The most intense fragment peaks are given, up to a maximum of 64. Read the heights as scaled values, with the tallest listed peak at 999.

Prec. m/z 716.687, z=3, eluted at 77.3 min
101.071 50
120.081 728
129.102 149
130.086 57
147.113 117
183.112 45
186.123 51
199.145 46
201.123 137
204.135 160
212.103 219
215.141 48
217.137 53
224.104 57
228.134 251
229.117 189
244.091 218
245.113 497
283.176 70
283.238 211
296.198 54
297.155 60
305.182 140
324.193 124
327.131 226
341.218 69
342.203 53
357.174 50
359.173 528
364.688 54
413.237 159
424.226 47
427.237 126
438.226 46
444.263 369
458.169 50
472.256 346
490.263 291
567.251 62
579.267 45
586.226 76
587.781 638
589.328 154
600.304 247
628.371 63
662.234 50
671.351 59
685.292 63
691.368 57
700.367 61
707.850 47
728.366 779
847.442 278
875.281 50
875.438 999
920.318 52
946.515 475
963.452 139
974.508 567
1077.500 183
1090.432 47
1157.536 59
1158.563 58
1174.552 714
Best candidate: SRAAVDAGFVPNDMQVGQTGK - confident, 99%
Elemental formula: C90H146N28O31S; Share of listed intensity explained: 76%; Bonds covered: 12 of 20; Protein: Electron transfer flavoprotein subunit alpha, mitochondrial (ETFA, P13804); Location: 248-268; Neutral mass: 2147.039 Da
Ions assigned:
| m/z | ion |
|---|---|
| 147.113 | y(1) |
| 204.135 | y(2) |
| 305.182 | y(3) |
| 490.263 | y(5) |
| 589.328 | y(6) |
| 963.452 | y(9) |
| 1077.500 | y(10) |
| 1174.552 | y(11) |
| 587.781 | y(11)++ |
| 600.304 | b(6) |
| 671.351 | b(7) |
| 728.366 | b(8) |
| 364.688 | b(8)++ |
| 875.438 | b(9) |
| 438.226 | b(9)++ |
| 974.508 | b(10) |
| 129.102 | y(1)-H2O |
| 130.086 | y(1)-NH3 |
| 186.123 | y(2)-H2O |
| 472.256 | y(5)-H2O |
| 700.367 | y(7)-NH3 |
| 1157.536 | y(11)-NH3 |
| 579.267 | y(11)-NH3++ |
| 847.442 | a(9) |
| 946.515 | a(10) |
| 212.103 | int(PN) |
| 228.134 | int(QV) |
| 244.091 | int(DAG) |
| 327.131 | int(PND) |
| 357.174 | int(AAVD) |
| 359.173 | int(MQV) |
| 458.169 | int(PNDM) |
| 586.226 | int(PNDMQ) |
| 101.071 | Imm-Q |
| 120.081 | Imm-F |

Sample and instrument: The analysed material came from Homo sapiens. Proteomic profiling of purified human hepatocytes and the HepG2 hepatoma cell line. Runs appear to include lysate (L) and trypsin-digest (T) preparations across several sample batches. Fragmentation was carried out by HCD.